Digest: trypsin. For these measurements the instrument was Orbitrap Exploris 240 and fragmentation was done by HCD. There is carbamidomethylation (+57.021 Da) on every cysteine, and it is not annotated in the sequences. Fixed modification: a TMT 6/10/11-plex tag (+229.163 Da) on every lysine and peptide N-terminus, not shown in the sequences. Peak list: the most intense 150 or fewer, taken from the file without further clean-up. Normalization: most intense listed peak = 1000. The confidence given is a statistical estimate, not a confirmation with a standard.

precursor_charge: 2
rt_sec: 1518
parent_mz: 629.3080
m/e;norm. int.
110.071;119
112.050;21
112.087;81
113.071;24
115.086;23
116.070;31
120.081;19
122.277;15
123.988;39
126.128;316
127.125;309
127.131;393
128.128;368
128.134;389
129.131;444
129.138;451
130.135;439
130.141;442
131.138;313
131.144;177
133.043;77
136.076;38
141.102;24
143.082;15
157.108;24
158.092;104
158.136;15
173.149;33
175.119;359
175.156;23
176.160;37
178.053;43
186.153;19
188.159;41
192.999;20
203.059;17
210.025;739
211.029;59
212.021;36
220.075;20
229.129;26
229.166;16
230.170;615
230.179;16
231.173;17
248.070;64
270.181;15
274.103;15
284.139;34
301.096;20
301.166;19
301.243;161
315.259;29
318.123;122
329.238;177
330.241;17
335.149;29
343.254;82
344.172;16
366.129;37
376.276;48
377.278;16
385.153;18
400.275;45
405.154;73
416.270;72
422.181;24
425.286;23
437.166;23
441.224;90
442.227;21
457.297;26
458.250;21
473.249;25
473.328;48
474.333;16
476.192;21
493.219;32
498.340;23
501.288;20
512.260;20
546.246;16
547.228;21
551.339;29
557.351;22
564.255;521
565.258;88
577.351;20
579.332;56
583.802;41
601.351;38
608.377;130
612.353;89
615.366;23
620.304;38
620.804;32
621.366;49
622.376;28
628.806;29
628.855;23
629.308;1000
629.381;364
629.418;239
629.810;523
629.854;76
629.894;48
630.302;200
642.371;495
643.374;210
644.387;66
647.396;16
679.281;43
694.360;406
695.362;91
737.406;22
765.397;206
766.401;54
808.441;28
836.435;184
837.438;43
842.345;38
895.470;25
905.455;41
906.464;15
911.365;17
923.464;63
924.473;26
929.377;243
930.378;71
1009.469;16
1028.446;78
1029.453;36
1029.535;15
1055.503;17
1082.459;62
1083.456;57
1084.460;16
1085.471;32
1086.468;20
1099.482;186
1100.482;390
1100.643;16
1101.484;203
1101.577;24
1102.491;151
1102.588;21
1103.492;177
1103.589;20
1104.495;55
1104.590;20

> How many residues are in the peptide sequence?
Peptide length = 9 residues.

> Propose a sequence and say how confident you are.
VSYDAASCR
How sure: almost certain

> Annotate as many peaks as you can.
629.31 [precursor^2+], 230.17 [whole tag], 629.81 [precursor^2+ M+1], 564.26 [y5], 129.14 [reporter], 129.13 [reporter], 130.14 [reporter], 130.14 [reporter], 694.36 [b4], 127.13 [reporter], 128.13 [reporter], 128.13 [reporter], 175.12 [y1], 126.13 [reporter], 131.14 [reporter], 127.13 [reporter], 929.38 [y8], 765.40 [b5], 836.44 [b6], 329.24 [b1], 131.14 [reporter], 301.24 [a1], 318.12 [y2-NH3], 158.09 [y1-NH3], 695.36 [b4 M+1], 565.26 [y5 M+1], 112.09 [R-NH3 immonium], 133.04 [C(cam) immonium], 405.15 [y3-NH3], 416.27 [b2], 930.38 [y8 M+1], 923.46 [b7], 579.33 [b3], 766.40 [b5 M+1], 679.28 [y6], 837.44 [b6 M+1], 905.46 [b7-H2O], 136.08 [Y immonium], 842.35 [y7], 620.30 [precursor-H2O^2+], 366.13 [internal-SYD], 620.80 [precursor-H2O^2+ M+1], 493.22 [y4], 551.34 [a3], 335.15 [y2], 808.44 [a6], 924.47 [b7 M+1], 895.47 [a7], 157.11 [y1-H2O], 422.18 [y3], 437.17 [internal-SYDA], 737.41 [a5], 547.23 [y5-NH3], 476.19 [y4-NH3], 231.17 [whole tag M+1], 911.37 [y8-H2O], 330.24 [b1 M+1], 546.25 [y5-H2O], 906.46 [b7-H2O M+1]

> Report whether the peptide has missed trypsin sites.
There are none.

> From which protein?
Carbonic anhydrase 5A, mitochondrial (Ca5a, P23589), residues 79 to 87.